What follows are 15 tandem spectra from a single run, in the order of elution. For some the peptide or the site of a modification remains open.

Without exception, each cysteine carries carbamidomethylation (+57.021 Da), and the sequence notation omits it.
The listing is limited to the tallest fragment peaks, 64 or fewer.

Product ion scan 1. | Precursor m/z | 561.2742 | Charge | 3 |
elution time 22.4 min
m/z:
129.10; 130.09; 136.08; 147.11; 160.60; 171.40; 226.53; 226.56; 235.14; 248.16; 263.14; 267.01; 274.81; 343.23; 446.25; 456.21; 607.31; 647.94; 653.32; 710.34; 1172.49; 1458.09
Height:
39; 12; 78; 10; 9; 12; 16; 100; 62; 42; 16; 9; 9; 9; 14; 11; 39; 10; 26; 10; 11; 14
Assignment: YVNPKDDDKPFDTK
Conf.: 0.90
Other contenders: none
Error: +0.7 ppm; Protein match: Leucine--tRNA ligase (leuS, A0A1M7RUM5); Species: Fervidobacterium gondwanense
Peak labels:
* 147.11 = y(1) +K
* 248.16 = y(2) +T
* 607.31 = y(5) +PFD
* 653.32 = y(11)++
* 710.34 = y(12)++ +N
* 263.14 = b(2) +YV
* 129.10 = y(1)-H2O
* 130.09 = y(1)-NH3
* 235.14 = a(2)
* 136.08 = immonium Y

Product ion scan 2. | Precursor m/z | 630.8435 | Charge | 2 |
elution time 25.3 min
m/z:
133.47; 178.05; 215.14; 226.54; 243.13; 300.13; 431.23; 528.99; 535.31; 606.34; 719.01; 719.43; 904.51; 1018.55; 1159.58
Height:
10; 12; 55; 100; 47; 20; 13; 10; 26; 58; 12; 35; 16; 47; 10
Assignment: LENGQIASTTVK
Conf.: 0.90
Other contenders: none
Error: +0.3 ppm; Protein match: Aspartate--tRNA ligase (aspS, A0A1M7SV08); Species: Fervidobacterium gondwanense
Peak labels:
* 535.31 = y(5)
* 606.34 = y(6) +A
* 719.43 = y(7) +I
* 904.51 = y(9) +GQ
* 1018.55 = y(10) +N
* 243.13 = b(2) +LE
* 215.14 = a(2)
* 300.13 = internal NGQ

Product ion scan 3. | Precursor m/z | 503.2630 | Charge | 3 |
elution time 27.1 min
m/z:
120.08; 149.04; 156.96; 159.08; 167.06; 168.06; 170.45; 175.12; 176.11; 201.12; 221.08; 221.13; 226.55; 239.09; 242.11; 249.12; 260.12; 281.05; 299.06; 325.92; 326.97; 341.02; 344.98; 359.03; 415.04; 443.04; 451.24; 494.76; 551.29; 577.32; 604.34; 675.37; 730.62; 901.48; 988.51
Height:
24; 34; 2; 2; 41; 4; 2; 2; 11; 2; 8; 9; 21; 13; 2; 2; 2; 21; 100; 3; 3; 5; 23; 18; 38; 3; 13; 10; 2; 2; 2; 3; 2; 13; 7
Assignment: FTSALSPEAEKTAR
Conf.: 0.99
Other contenders: none
Error: -0.4 ppm; Protein match: Probable 2,3-bisphosphoglycerate-independent phosphoglycerate mutase (apgM, A0A1M7T5P0); Species: Fervidobacterium gondwanense
Peak labels:
* 175.12 = y(1) +R
* 604.34 = y(5)
* 675.37 = y(6) +A
* 901.48 = y(8) +PE
* 451.24 = y(8)++
* 988.51 = y(9) +S
* 494.76 = y(9)++
* 551.29 = y(10)++ +L
* 249.12 = b(2) +FT
* 221.13 = a(2)
* 120.08 = immonium F

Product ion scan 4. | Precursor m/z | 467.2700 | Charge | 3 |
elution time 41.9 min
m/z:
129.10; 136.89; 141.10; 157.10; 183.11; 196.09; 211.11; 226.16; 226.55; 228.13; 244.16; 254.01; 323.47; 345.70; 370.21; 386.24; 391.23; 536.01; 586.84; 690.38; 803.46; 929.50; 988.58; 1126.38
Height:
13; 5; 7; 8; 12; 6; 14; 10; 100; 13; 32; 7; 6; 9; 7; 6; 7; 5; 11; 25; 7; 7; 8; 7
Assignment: INPSGKLPTTFPK
Conf.: 0.99
Other contenders: none
Error: +0.8 ppm; Protein match: Beta-glucosidase (SAMN02745226_00449, A0A1M7S474); Species: Fervidobacterium gondwanense
Peak labels:
* 244.16 = y(2) +PK
* 391.23 = y(3) +F
* 690.38 = y(6) +PTT
* 345.70 = y(6)++
* 803.46 = y(7) +L
* 988.58 = y(9) +GK
* 586.84 = y(11)++ +PS
* 228.13 = b(2) +IN
* 129.10 = y(1)-H2O
* 226.16 = y(2)-H2O
* 211.11 = b(2)-NH3
* 370.21 = internal PSGK
* 386.24 = internal SGKL

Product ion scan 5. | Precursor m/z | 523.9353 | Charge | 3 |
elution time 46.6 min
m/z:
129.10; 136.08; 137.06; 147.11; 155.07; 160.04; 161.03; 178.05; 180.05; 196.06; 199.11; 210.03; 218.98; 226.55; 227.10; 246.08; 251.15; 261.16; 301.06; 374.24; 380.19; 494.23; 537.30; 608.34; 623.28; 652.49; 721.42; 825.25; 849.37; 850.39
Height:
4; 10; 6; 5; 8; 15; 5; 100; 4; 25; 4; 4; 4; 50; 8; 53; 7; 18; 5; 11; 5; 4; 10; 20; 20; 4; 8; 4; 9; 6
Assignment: LHENEPELAYLGGK
Conf.: 0.99
Other contenders: none
Error: +0.4 ppm; Protein match: Glucose-6-phosphate isomerase (pgi, A0A1M7T726); Species: Fervidobacterium gondwanense
Peak labels:
* 147.11 = y(1) +K
* 261.16 = y(3) +GG
* 374.24 = y(4) +L
* 537.30 = y(5) +Y
* 608.34 = y(6) +A
* 721.42 = y(7) +L
* 251.15 = b(2) +LH
* 380.19 = b(3) +E
* 494.23 = b(4) +N
* 623.28 = b(5) +E
* 849.37 = b(7) +PE
* 129.10 = y(1)-H2O
* 136.08 = immonium Y

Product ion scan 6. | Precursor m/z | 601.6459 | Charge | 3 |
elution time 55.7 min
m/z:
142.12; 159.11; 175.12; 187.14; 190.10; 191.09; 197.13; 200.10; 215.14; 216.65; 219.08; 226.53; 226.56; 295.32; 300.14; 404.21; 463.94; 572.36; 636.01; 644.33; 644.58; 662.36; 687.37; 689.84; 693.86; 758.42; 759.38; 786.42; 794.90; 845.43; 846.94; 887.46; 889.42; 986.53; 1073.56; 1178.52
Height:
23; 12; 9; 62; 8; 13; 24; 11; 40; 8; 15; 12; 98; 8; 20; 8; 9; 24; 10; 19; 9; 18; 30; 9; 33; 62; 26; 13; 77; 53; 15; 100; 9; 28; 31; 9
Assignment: ITAMVQERPDWTISR
Conf.: 0.99
Other contenders: none
Error: +0.8 ppm; Protein match: Isoleucine--tRNA ligase (ileS, A0A1M7TER0); Species: Fervidobacterium gondwanense
Peak labels:
* 175.12 = y(1) +R
* 662.36 = y(5)
* 644.33 = y(10)++
* 693.86 = y(11)++ +V
* 759.38 = y(12)++ +M
* 794.90 = y(13)++ +A
* 845.43 = y(14)++ +T
* 215.14 = b(2) +IT
* 197.13 = b(2)-H2O
* 187.14 = a(2)

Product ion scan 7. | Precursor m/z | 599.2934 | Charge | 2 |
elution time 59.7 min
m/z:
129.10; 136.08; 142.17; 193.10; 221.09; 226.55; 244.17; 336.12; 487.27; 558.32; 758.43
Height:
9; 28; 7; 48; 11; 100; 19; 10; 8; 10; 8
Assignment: GYDLDYNLPK
Conf.: 0.90
Other contenders: none
Error: +0.7 ppm; Protein match: Probable glycine dehydrogenase (decarboxylating) subunit 2 (gcvPB, A0A1M7SHY2); Species: Fervidobacterium gondwanense
Peak labels:
* 244.17 = y(2) +PK
* 221.09 = b(2) +GY
* 336.12 = b(3) +D
* 129.10 = y(1)-H2O
* 193.10 = a(2)
* 136.08 = immonium Y

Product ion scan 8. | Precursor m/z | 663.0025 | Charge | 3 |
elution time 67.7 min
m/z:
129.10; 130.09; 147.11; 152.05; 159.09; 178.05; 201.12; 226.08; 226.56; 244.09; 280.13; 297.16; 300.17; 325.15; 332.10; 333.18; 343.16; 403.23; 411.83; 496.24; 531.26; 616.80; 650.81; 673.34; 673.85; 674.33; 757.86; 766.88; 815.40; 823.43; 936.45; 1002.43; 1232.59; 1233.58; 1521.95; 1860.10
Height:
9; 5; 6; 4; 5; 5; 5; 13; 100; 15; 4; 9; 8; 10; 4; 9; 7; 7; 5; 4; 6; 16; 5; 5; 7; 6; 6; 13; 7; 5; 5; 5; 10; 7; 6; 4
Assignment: ENVLWIGNHESLVYGEK
Conf.: 0.99
Other contenders: none
Error: +0.5 ppm; Protein match: Endo-beta-N-acetylglucosaminidase D (SAMN02745226_01500, A0A1M7T3B2); Species: Fervidobacterium gondwanense
Peak labels:
* 147.11 = y(1) +K
* 333.18 = y(3) +GE
* 496.24 = y(4) +Y
* 531.26 = y(9)++
* 1232.59 = y(11) +GN
* 616.80 = y(11)++
* 673.34 = y(12)++ +I
* 244.09 = b(2) +EN
* 343.16 = b(3) +V
* 129.10 = y(1)-H2O
* 130.09 = y(1)-NH3
* 757.86 = y(13)-NH3++
* 226.08 = b(2)-H2O
* 325.15 = b(3)-H2O
* 159.09 = immonium W
* 673.85 = y(12)++ isotope

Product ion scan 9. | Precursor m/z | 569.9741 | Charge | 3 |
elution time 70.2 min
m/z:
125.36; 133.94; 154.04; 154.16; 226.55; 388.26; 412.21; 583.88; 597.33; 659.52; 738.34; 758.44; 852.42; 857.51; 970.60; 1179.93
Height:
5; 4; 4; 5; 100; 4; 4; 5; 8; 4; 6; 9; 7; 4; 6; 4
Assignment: VGEEHWIVAEGLLQK
Conf.: 0.90
Other contenders: none
Error: +0.8 ppm; Protein match: Isoleucine--tRNA ligase (ileS, A0A1M7TER0); Species: Fervidobacterium gondwanense
Peak labels:
* 388.26 = y(3) +LQK
* 758.44 = y(7)
* 857.51 = y(8) +V
* 970.60 = y(9) +I

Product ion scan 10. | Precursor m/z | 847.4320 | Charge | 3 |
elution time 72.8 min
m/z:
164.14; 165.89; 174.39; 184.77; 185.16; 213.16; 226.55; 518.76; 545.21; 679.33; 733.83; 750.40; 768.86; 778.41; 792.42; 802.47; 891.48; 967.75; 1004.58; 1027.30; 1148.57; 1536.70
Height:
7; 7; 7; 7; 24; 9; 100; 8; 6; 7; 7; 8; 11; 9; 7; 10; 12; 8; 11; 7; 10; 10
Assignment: IVELADHILPYEDDDVADEIKK
Conf.: 0.60
Other contenders: none
Peak labels:
* 802.47 = y(7)
* 1536.70 = y(13)
* 768.86 = y(13)++
* 213.16 = b(2) +IV
* 778.41 = b(7)
* 891.48 = b(8) +I
* 1004.58 = b(9) +L
* 185.16 = a(2)

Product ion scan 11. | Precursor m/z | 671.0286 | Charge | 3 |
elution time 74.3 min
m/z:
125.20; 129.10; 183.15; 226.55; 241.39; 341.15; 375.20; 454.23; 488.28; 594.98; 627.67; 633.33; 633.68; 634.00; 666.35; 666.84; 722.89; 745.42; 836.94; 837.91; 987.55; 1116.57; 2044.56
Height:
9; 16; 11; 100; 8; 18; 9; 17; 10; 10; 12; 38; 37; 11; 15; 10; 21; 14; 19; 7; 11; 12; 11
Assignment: LPQDIISQEEIEKIAER
Conf.: 0.99
Other contenders: none
Error: +0.3 ppm; Protein match: Beta-glucosidase (SAMN02745226_00449, A0A1M7S474); Species: Fervidobacterium gondwanense
Peak labels:
* 375.20 = y(3) +AER
* 488.28 = y(4) +I
* 745.42 = y(6) +EK
* 987.55 = y(8) +EI
* 666.35 = y(11)++ +SQE
* 722.89 = y(12)++ +I
* 836.94 = y(14)++ +DI
* 633.33 = y(16)+++ +PQ
* 454.23 = b(4)
* 183.15 = a(2)
* 341.15 = internal PQD

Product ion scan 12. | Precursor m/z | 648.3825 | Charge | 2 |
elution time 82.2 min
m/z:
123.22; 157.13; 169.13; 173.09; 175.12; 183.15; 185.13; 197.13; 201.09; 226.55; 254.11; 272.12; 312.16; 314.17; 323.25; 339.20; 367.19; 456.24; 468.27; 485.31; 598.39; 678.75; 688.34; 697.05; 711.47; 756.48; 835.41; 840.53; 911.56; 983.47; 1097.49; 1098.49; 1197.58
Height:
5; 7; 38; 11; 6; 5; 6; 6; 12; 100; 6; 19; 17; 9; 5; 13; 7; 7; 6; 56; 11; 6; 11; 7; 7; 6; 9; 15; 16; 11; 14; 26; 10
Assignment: EAALAELLPLQK
Conf.: 0.99
Other contenders: none
Error: +0.6 ppm; Protein match: Pyruvate, phosphate dikinase (SAMN02745226_00613, A0A1M7S7Q3); Species: Fervidobacterium gondwanense
Peak labels:
* 485.31 = y(4)
* 598.39 = y(5) +L
* 711.47 = y(6) +L
* 840.53 = y(7) +E
* 911.56 = y(8) +A
* 201.09 = b(2) +EA
* 272.12 = b(3) +A
* 456.24 = b(5) +LA
* 254.11 = b(3)-H2O
* 367.19 = b(4)-H2O
* 173.09 = a(2)
* 314.17 = internal LAE
* 339.20 = internal PLQ

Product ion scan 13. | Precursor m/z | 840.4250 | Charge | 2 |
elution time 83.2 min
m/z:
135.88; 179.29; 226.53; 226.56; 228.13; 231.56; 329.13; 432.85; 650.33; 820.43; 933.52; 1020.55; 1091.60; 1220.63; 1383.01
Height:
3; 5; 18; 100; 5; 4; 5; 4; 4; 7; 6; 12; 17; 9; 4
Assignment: MTNLEASLGLAQFER
Conf.: 0.90
Other contenders: none
Error: +0.4 ppm; Protein match: Perosamine synthetase (SAMN02745226_00109, A0A1M7RSJ3); Species: Fervidobacterium gondwanense
Peak labels:
* 650.33 = y(5)
* 820.43 = y(7) +GL
* 933.52 = y(8) +L
* 1020.55 = y(9) +S
* 1091.60 = y(10) +A
* 1220.63 = y(11) +E
* 329.13 = b(3)-H2O

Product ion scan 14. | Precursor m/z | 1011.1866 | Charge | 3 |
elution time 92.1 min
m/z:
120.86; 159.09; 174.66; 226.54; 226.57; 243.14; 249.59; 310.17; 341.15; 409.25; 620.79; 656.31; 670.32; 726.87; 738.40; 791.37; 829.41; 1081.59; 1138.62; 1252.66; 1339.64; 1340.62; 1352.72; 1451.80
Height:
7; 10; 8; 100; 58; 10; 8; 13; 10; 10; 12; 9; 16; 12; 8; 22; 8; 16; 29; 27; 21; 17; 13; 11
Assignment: WSTDNPKPAGDVALEVVNGPFVDTIVYK
Conf.: 0.90
Other contenders: none
Error: +1.4 ppm; Protein match: ABC-type transport system, substrate-binding protein (SAMN02745226_01746, A0A1M7T9A5); Species: Fervidobacterium gondwanense
Peak labels:
* 310.17 = y(2) +YK
* 409.25 = y(3) +V
* 738.40 = y(6) +DTI
* 1081.59 = y(9) +PFV
* 1138.62 = y(10) +G
* 1252.66 = y(11) +N
* 1339.64 = b(13)
* 670.32 = b(13)++
* 726.87 = b(14)++ +L
* 791.37 = b(15)++ +E
* 243.14 = internal LE
* 341.15 = internal PAGD
* 159.09 = immonium W

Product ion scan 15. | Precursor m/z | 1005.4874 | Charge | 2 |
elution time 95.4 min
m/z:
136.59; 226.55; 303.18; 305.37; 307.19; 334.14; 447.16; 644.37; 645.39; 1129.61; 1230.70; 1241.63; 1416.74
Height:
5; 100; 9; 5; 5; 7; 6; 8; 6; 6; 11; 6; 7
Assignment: TMTMEWTGDTLVLIDQR
Conf.: 0.90
Other contenders: none
Error: +0.2 ppm; Protein match: Methylthioribose-1-phosphate isomerase (mtnA, A0A1M7RUE6); Species: Fervidobacterium gondwanense
Peak labels:
* 303.18 = y(2) +QR
* 644.37 = y(5) +LID
* 1129.61 = y(10)
* 1416.74 = y(12) +WT
* 447.16 = b(4)-H2O

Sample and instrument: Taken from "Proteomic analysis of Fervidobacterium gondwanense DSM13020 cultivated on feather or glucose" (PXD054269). In terms of species, the sample is from Fervidobacterium gondwanense DSM 13020. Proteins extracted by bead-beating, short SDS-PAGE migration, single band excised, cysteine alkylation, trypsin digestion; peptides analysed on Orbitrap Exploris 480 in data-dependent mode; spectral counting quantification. Experimental condition: strain: DSM 13020; genome: CP126501. Protein cleavage by trypsin. The instrument used was Orbitrap Exploris 480.